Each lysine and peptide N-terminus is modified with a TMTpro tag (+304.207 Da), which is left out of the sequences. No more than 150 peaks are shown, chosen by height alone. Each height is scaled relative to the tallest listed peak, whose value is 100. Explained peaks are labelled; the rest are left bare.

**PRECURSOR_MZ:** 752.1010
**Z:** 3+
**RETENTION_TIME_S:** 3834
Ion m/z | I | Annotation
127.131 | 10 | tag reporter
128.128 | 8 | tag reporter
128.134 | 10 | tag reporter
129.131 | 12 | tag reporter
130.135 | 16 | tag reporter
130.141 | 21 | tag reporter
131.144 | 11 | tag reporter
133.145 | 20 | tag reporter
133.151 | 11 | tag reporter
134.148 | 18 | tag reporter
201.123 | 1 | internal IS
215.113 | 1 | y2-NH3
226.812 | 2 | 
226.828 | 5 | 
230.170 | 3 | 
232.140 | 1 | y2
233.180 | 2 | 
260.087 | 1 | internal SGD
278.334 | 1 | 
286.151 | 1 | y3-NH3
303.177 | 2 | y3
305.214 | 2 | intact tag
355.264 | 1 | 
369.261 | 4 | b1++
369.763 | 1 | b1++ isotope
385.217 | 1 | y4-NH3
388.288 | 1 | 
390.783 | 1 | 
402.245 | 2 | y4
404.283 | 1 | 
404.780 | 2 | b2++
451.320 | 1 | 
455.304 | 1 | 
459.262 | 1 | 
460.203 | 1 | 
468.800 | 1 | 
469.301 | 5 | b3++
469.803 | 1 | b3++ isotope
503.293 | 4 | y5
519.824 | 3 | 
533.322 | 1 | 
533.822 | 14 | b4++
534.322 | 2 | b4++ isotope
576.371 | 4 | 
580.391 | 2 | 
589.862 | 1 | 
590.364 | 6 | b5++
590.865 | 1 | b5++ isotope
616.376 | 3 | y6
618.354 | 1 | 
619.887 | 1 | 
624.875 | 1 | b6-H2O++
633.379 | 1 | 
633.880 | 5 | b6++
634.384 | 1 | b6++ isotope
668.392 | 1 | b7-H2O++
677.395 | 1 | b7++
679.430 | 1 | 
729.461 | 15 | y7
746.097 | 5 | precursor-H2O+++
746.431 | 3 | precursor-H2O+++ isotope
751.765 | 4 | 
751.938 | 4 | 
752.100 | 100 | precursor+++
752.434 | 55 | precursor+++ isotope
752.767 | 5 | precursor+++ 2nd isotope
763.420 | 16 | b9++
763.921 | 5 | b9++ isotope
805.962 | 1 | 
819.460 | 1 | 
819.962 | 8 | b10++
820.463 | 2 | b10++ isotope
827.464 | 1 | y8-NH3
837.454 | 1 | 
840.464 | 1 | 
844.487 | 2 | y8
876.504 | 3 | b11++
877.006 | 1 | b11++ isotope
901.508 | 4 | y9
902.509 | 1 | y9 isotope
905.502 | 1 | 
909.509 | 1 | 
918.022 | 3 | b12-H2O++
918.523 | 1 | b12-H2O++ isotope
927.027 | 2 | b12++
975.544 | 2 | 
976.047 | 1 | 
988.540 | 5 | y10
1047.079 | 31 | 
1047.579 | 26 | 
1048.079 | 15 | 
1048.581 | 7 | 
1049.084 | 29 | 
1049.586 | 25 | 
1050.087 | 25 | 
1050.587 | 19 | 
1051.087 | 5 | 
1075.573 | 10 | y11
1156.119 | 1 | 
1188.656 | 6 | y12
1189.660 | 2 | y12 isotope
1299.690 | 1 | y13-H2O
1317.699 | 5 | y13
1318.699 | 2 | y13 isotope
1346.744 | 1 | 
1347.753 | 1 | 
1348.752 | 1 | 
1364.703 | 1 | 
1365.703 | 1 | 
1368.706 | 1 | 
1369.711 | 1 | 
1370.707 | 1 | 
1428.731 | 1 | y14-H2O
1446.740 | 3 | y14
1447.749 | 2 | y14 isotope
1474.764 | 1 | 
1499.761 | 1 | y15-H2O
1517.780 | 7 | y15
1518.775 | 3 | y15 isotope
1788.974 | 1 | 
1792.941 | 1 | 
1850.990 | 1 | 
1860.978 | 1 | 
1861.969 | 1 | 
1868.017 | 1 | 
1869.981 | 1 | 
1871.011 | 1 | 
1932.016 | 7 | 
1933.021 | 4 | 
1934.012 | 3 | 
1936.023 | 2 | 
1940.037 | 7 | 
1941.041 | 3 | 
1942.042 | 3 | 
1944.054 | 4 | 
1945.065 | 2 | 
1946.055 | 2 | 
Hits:
  KAEEISSGDLITVAGR | high
Mods: only the fixed ones
Elemental formula: C85[13C]14H170N22[15N]4O32
Calculated monoisotopic mass: 2253.2826 Da
Precursor mass error: -0.6 ppm
Explained intensity: 63%
Backbone bonds with an ion: 14 of 15
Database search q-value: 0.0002
Measured neutral mass: 2253.281 Da
Residues whose order the peaks leave open: G15-R16

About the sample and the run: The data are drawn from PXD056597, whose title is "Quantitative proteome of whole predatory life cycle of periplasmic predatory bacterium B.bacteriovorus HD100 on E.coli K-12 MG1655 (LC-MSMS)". The sample derives from Bdellovibrio bacteriovorus HD100. Recorded for this sample: strain: HD100 and K-12 MG1655; material: cell pellet; genotype: wild type; medium: Ca/HEPES buffer. Cleaved with trypsin. Instrument for these spectra: Orbitrap Fusion Lumos.